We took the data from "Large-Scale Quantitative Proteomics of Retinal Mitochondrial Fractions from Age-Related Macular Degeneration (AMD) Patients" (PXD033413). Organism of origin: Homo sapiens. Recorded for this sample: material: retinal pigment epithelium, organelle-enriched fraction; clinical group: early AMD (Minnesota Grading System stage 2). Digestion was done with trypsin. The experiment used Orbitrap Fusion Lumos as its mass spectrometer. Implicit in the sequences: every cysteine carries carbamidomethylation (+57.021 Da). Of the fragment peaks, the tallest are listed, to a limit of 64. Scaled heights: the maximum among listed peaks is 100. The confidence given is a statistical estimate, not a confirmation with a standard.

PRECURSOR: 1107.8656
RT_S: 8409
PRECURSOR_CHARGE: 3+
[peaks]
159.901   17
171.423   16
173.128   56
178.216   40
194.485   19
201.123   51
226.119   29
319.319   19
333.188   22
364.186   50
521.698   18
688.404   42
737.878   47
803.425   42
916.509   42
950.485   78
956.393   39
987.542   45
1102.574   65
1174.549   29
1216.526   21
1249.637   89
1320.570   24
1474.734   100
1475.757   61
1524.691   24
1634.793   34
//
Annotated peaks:
a2: 173.128
b2: 201.123
internal-PQ: 226.119
y3: 333.188
y6: 688.404
y13 2+: 737.878
y7: 803.425
y8: 916.509
y9: 987.542
y10: 1102.574
y11: 1249.637
y13: 1474.734
y14: 1634.793
Proposed sequence: SILTNISEVHQNMGYCPQFDAIDELLTGR (0.90)
Mods: only the fixed ones
Chemical formula: C143H225N39O48S2
Precursor mass error: -1.7 ppm
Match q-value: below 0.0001
From protein: Retinal-specific phospholipid-transporting ATPase ABCA4 (ABCA4, P78363)
Species: Homo sapiens
Measured neutral mass: 3320.575 Da